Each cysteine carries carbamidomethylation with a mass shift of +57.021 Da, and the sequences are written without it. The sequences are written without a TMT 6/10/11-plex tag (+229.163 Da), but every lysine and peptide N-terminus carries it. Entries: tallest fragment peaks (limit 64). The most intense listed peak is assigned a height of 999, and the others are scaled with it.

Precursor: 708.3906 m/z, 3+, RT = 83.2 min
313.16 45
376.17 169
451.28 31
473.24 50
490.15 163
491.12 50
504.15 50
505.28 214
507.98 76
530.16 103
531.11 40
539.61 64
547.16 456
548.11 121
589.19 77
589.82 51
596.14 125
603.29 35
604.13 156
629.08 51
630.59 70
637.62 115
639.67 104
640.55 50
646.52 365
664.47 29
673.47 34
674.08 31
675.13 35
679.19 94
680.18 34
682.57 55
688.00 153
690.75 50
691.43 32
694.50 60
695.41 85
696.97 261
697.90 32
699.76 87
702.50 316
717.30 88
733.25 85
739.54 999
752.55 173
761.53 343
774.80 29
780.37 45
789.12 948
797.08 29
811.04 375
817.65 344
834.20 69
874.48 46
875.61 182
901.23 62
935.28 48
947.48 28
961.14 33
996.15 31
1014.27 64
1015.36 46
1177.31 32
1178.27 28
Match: SDPICVLYTQAVGNK
Estimated probability: 0.99
Modifications: only the fixed ones; Molecular formula: C88[13C]8H157N21[15N]2O28S; Intensity explained: 53%; Bonds covered: 8 of 14; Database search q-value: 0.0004; Organism: Mus musculus
Peak assignments: 376.17 is y1, 490.15 is y2, 491.12 is y2 isotope, 530.16 is y3-NH3, 531.11 is y3-NH3 isotope, 547.16 is y3, 548.11 is y3 isotope, 589.19 is b8++, 639.67 is b9++, 646.52 is y4, 702.50 is prec-H2O+++, 717.30 is y5, 739.54 is b11++, 789.12 is b12++, 817.65 is b13++, 874.48 is b14++, 901.23 is b6

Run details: Organism(s): Mus musculus. Digestion enzyme: trypsin. Precursor fragmentation: CID. Fragment masses are of low resolution, good to about 0.5 m/z.